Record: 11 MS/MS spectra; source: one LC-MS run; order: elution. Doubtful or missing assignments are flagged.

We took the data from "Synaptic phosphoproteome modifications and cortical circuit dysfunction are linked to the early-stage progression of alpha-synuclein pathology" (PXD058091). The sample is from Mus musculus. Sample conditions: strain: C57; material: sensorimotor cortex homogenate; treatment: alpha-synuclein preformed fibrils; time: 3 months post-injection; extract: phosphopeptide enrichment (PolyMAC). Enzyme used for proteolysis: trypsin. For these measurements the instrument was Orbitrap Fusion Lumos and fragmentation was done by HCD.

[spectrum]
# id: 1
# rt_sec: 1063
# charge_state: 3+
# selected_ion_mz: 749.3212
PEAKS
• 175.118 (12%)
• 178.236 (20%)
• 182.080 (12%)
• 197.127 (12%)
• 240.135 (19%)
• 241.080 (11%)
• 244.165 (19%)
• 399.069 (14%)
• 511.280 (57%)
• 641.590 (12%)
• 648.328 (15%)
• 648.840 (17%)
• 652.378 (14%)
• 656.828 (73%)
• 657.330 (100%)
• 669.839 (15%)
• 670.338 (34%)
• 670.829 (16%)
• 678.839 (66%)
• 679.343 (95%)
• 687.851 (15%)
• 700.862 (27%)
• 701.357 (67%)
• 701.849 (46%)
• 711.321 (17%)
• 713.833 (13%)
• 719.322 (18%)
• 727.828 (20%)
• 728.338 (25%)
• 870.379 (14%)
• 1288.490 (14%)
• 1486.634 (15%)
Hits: {"RFQDY[Phospho]NERC[Carbamidomethyl]TFHHQAR at M+1": "leaning", "RFQDYNERC[Carbamidomethyl]T[Phospho]FHHQAR at M+1": "doubtful"}
Observed mass: 2244.942 Da (M+1 peak)
Fragment ions (first sequence):
- y1, 175.12
- y4, 511.28
- y5, 648.33
- y11-H2O++, 719.32
- y11++, 728.34

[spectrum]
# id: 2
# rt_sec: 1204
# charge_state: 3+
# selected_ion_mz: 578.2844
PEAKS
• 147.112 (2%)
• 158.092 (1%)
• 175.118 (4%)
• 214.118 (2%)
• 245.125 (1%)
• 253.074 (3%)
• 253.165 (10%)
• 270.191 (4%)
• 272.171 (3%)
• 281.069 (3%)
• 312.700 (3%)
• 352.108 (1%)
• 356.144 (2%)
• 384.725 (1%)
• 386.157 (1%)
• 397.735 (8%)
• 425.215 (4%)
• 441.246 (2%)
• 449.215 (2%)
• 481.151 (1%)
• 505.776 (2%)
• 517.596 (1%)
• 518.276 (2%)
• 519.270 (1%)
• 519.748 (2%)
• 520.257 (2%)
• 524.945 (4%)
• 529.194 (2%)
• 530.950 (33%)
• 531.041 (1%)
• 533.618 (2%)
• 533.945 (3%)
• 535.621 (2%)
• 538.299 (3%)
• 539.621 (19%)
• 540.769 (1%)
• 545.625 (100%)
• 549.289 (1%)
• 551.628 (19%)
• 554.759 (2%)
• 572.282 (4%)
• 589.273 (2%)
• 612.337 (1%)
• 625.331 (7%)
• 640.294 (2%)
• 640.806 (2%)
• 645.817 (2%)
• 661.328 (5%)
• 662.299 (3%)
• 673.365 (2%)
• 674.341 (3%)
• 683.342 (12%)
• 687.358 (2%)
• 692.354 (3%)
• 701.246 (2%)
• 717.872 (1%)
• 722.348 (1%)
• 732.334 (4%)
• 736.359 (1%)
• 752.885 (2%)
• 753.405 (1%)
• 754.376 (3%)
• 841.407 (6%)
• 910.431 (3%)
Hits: {"LRPTRTS[Phospho]SESIYSR": "leaning", "LRPTRT[Phospho]SSESIYSR": "doubtful"}
Observed mass: 1731.831 Da
Fragment ions (first sequence):
- y1-NH3, 158.09
- y1, 175.12
- y2-NH3, 245.13
- b2-NH3, 253.17
- b2, 270.19
- b5++, 312.70
- b7-H3PO4++, 397.74
- y3, 425.22
- b8-H3PO4++, 441.25
- b9-H3PO4++, 505.78
- y4, 538.30
- prec-H3PO4+++, 545.63
- b10-H3PO4++, 549.29
- b9++, 554.76
- prec-H2O+++, 572.28
- b10-H2O++, 589.27
- y5, 625.33
- b11-H2O++, 645.82
- y12-H3PO4++, 683.34
- b12-H3PO4++, 687.36
- y12++, 732.33
- b12++, 736.36
- y6, 754.38
- y7, 841.41
- y8-H3PO4, 910.43

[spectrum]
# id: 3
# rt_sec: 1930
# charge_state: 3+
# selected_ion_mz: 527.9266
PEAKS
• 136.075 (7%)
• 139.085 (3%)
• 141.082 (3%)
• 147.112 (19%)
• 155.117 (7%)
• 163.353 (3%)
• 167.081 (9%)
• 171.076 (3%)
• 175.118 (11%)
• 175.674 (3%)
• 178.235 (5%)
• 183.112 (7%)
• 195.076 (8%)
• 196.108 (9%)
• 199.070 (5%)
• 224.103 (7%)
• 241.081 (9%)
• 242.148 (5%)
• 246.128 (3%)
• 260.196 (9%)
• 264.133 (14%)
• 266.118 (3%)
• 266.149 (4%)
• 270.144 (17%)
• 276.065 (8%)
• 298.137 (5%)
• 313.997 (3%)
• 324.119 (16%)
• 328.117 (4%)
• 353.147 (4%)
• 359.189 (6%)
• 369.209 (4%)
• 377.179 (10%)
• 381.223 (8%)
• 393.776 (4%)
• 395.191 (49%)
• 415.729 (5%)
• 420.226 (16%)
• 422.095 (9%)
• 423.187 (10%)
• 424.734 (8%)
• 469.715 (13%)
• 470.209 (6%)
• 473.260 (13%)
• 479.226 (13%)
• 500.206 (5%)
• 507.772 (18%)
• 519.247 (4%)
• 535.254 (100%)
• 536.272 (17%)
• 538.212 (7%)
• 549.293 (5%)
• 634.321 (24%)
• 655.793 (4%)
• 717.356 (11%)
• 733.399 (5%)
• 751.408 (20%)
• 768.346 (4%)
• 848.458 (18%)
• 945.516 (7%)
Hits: {"FLAEQQSEIDC[Carbamidomethyl]LK at M+1": "leaning"}
Observed mass: 1580.758 Da (M+1 peak)
Fragment ions:
- y1, 147.11
- y2, 260.20
- y3, 420.23
- y4, 535.25
- b6, 717.36

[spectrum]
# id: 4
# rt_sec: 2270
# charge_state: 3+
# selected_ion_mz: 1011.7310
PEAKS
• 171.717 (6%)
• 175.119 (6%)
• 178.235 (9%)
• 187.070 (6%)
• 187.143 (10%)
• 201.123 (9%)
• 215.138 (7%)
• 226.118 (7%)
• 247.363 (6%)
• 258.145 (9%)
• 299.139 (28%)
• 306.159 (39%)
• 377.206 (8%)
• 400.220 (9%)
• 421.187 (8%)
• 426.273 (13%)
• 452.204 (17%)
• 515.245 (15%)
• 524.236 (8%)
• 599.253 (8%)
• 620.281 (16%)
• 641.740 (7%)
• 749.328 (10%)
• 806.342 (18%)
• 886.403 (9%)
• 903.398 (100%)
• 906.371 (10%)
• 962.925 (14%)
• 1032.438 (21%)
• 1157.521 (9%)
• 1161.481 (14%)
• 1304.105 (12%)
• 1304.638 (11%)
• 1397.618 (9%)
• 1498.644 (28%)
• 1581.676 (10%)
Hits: {"DLGSAAAS[Phospho]GESAGGGDGGSDTAEEPGEAQDMR at M+1": "doubtful", "DLGSAAASGES[Phospho]AGGGDGGSDTAEEPGEAQDMR at M+1": "doubtful", "DLGSAAASGESAGGGDGGS[Phospho]DTAEEPGEAQDMR at M+1": "doubtful", "DLGSAAASGESAGGGDGGSDT[Phospho]AEEPGEAQDMR at M+1": "doubtful"}
Observed mass: 3032.171 Da (M+1 peak)
Fragment ions (first sequence):
- y1, 175.12
- int. GE, 187.07
- a2, 201.12
- a3, 258.15
- y2, 306.16
- y3, 421.19
- y8++, 452.20
- b6, 515.25
- y5, 620.28
- y6, 749.33
- y7, 806.34
- y8, 903.40
- y9, 1032.44
- y10, 1161.48

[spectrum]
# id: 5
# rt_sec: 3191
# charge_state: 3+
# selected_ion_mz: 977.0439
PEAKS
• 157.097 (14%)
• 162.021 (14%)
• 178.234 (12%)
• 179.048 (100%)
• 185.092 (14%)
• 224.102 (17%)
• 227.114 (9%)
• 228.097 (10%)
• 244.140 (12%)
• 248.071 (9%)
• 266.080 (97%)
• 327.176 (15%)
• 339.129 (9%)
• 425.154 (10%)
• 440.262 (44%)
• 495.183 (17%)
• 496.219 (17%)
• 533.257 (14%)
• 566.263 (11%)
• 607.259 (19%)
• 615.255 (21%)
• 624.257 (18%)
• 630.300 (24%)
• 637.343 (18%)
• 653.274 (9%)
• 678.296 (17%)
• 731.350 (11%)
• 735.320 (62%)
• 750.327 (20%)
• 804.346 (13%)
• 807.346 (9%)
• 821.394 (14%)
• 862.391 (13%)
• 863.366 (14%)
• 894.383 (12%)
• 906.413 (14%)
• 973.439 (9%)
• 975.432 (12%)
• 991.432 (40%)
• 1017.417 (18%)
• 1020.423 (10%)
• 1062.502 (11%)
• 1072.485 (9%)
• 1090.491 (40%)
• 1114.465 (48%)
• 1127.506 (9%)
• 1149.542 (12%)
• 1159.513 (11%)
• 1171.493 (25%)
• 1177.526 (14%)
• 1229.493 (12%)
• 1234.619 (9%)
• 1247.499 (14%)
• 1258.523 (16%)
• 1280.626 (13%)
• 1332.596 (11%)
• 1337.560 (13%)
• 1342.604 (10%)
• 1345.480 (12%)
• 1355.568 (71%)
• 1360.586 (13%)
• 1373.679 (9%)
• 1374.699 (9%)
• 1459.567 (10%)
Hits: {"SRT[Phospho]LS[Phospho]QSSESGT[Phospho]LPSGPPGHTMEVSC[Carbamidomethyl]": "doubtful", "SRT[Phospho]LS[Phospho]QS[Phospho]SESGTLPSGPPGHTMEVSC[Carbamidomethyl]": "doubtful", "SRT[Phospho]LS[Phospho]QSS[Phospho]ESGTLPSGPPGHTMEVSC[Carbamidomethyl]": "doubtful", "SRT[Phospho]LS[Phospho]QSSES[Phospho]GTLPSGPPGHTMEVSC[Carbamidomethyl]": "doubtful"}
Observed mass: 2928.110 Da
Fragment ions (first sequence):
- int. PS-CO, 157.10
- y1, 179.05
- int. PS, 185.09
- b2-NH3, 227.11
- b2, 244.14
- y2-H2O, 248.07
- y2, 266.08
- b3-H3PO4, 327.18
- b3, 425.15
- b4-H3PO4, 440.26
- b8-H2O++, 495.18
- b5-H3PO4, 607.26
- int. PGHTME, 653.27
- y13++, 678.30
- b6-H3PO4, 735.32
- y9, 1017.42
- y10, 1114.47
- y11, 1171.49
- y12, 1258.52
- y13-H2O, 1337.56
- y13, 1355.57

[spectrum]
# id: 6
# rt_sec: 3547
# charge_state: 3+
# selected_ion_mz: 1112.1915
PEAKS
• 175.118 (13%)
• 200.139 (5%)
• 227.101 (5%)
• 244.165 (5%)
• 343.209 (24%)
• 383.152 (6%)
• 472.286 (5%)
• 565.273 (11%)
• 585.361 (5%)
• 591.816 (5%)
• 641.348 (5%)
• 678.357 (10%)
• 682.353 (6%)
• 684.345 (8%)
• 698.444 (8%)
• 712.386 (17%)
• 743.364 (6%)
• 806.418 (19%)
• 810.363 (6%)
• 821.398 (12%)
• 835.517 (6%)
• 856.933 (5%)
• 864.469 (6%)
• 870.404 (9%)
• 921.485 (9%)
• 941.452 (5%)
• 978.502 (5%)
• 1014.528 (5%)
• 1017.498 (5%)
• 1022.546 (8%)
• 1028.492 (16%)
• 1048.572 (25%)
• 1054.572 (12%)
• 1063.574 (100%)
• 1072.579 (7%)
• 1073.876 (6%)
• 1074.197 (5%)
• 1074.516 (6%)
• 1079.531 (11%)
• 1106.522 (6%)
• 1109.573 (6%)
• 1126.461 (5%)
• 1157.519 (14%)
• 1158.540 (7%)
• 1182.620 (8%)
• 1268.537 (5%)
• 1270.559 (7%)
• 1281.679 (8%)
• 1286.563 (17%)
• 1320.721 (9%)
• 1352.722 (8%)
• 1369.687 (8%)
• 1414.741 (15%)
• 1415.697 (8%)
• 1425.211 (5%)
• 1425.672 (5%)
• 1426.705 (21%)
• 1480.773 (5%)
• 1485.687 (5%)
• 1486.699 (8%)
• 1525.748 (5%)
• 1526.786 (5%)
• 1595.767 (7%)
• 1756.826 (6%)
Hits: {"KLETLLHSMEVAQN[Deamidated]GVAKEEGTGES[Phospho]AGGSPAR": "leaning", "KLETLLHSMEVAQNGVAKEEGTGESAGGS[Phospho]PAR at M+1": "doubtful"}
Observed mass: 3333.553 Da
Fragment ions (first sequence):
- y1, 175.12
- y3, 343.21
- y8-NH3++, 383.15
- b5, 585.36
- b10++, 591.82
- b11++, 641.35
- y8-H3PO4, 684.35
- b6, 698.44
- y18-H3PO4++, 821.40
- b7, 835.52
- y10-H3PO4, 870.40
- y12-H3PO4, 1028.49
- prec-H3PO4+++, 1079.53
- prec-NH3+++, 1106.52
- y12, 1126.46
- y13-H3PO4, 1157.52
- b10, 1182.62
- b11, 1281.68
- y14-H3PO4, 1286.56
- b12, 1352.72
- b13, 1480.77
- y16-H3PO4, 1485.69
- y16-H3PO4 isotope, 1486.70
- y19-H3PO4, 1756.83

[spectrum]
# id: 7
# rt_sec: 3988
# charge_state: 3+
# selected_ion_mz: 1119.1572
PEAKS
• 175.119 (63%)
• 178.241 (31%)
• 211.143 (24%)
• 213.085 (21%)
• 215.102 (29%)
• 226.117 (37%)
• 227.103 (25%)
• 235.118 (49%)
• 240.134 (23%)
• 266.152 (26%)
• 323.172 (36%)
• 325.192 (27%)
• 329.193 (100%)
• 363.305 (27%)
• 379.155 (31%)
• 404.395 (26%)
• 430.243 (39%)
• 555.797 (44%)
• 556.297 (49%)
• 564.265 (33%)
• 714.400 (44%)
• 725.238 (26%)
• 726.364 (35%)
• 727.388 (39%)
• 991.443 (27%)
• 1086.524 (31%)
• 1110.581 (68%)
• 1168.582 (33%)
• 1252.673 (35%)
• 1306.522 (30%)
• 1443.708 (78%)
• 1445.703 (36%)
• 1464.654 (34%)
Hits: {"LGS[Phospho]EEEVDEDLTVDESSQDSPPSQASLTPGR at M+1": "tentative"}
Observed mass: 3354.450 Da (M+1 peak)
Fragment ions:
- y1, 175.12
- b3-H3PO4, 240.13
- y3, 329.19
- y4, 430.24
- y11++, 555.80
- y11++ isotope, 556.30
- b6, 725.24
- y21++, 1086.52
- y11, 1110.58

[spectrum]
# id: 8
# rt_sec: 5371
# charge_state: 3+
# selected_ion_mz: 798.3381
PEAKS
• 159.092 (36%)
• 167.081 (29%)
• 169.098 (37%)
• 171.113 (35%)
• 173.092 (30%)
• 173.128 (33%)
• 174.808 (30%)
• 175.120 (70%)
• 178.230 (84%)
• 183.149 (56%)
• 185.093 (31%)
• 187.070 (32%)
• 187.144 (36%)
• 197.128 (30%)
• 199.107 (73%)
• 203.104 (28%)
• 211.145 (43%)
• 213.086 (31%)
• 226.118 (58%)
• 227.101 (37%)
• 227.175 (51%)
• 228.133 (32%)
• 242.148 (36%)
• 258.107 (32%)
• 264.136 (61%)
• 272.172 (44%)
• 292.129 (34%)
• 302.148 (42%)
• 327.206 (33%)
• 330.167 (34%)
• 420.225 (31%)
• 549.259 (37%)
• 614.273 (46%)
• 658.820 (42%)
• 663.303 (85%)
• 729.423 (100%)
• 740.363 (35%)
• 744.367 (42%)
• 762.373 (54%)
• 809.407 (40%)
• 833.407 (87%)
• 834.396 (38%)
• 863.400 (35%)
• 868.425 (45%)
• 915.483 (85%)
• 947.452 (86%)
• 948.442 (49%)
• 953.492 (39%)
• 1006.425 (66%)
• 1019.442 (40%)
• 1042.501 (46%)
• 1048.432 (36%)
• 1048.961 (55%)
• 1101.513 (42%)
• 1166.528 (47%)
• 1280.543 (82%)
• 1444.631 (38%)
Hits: {"TPS[Phospho]ADLFHYDSMNAVNWGMR at M+1": "leaning", "T[Phospho]PSADLFHYDSMNAVNWGMR at M+1": "doubtful", "TPSADLFHYDS[Phospho]MNAVNWGMR at M+1": "doubtful", "TPSADLFHY[Phospho]DSMNAVNWGMR at M+1": "doubtful"}
Observed mass: 2391.992 Da (M+1 peak)
Fragment ions (first sequence):
- Imm-W, 159.09
- a2, 171.11
- y1, 175.12
- b2, 199.11
- y4, 549.26
- y5, 663.30
- y6, 762.37
- y7, 833.41
- y8, 947.45
- y11, 1280.54

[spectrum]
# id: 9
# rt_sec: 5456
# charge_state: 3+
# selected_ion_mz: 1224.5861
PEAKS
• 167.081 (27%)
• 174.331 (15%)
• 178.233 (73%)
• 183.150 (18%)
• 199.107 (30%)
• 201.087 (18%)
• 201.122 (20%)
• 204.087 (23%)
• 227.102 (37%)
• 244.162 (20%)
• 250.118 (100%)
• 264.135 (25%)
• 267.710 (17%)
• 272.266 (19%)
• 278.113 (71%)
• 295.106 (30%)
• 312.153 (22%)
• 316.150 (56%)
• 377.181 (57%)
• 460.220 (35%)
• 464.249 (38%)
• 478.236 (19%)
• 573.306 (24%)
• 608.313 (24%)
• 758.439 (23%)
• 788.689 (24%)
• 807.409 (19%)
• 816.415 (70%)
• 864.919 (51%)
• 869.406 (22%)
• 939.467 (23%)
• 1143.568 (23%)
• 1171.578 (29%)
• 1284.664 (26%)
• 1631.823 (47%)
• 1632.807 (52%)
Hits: {"NYVTIMQNNPLTSGLEPS[Phospho]PPQC[Carbamidomethyl]DYIRPSLTGK at M+1": "tentative", "NYVTIMQNNPLTS[Phospho]GLEPSPPQC[Carbamidomethyl]DYIRPSLTGK at M+1": "doubtful"}
Observed mass: 3670.736 Da (M+1 peak)
Fragment ions (first sequence):
- y4-NH3++, 201.12
- a2, 250.12
- b2, 278.11
- b3, 377.18
- b4-H2O, 460.22
- b4, 478.24
- b5-H2O, 573.31
- y14-H2O++, 807.41
- y14++, 816.42
- y14, 1631.82

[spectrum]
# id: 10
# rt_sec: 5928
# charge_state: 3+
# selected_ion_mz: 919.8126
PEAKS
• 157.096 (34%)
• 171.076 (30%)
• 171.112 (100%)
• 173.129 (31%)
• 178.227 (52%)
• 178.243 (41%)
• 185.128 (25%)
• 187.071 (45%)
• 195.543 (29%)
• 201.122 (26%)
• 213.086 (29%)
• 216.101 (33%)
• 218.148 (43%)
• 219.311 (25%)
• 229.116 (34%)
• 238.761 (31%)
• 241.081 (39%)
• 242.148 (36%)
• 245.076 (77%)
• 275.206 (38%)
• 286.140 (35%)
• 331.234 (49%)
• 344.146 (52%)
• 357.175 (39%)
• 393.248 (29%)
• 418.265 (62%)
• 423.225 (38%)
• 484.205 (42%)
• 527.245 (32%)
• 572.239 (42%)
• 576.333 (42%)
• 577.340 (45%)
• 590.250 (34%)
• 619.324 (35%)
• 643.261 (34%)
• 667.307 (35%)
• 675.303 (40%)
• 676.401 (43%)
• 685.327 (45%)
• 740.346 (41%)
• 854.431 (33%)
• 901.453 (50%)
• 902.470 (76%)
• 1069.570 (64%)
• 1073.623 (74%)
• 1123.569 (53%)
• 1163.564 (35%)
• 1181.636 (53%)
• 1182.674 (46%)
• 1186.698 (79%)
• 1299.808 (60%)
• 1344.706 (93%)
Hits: no peptide assigned
Observed mass: 2756.416 Da

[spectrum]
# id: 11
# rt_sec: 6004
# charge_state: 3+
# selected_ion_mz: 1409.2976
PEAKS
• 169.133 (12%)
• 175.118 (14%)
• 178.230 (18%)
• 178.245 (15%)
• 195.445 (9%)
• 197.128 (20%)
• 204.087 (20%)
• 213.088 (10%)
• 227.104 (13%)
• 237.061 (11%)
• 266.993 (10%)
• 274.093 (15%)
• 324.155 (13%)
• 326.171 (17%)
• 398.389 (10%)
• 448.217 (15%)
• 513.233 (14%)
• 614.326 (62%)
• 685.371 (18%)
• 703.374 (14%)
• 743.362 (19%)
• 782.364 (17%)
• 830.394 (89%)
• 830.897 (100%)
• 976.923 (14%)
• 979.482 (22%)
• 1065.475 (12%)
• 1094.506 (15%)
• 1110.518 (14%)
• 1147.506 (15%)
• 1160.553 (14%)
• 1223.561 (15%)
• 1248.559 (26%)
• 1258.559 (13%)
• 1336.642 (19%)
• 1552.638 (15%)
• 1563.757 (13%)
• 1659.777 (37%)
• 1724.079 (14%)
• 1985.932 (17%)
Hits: {"S[Phospho]VSWADSAMVLEEGSPGETQVPVEPPELEDFEAALGTDR at M+1": "doubtful", "SVS[Phospho]WADSAMVLEEGSPGETQVPVEPPELEDFEAALGTDR at M+1": "doubtful", "SVSWADS[Phospho]AMVLEEGSPGETQVPVEPPELEDFEAALGTDR at M+1": "doubtful", "S[Phospho]VSWADSAMVLEEGSPGETQ[Deamidated]VPVEPPELEDFEAALGTDR": "doubtful"}
Observed mass: 4224.871 Da (M+1 peak)
Fragment ions (first sequence):
- int. VP-CO, 169.13
- y1, 175.12
- int. VP, 197.13
- int. EP, 227.10
- int. EPP, 324.16
- int. PVE, 326.17
- y4, 448.22
- int. PGETQ, 513.23
- y6-H2O, 614.33
- y7-H2O, 685.37
- y7, 703.37
- y15++, 830.39
- y15++ isotope, 830.90
- y9, 979.48
- y10, 1094.51
- y11, 1223.56
- b12-H3PO4, 1258.56
- y12, 1336.64
- y15, 1659.78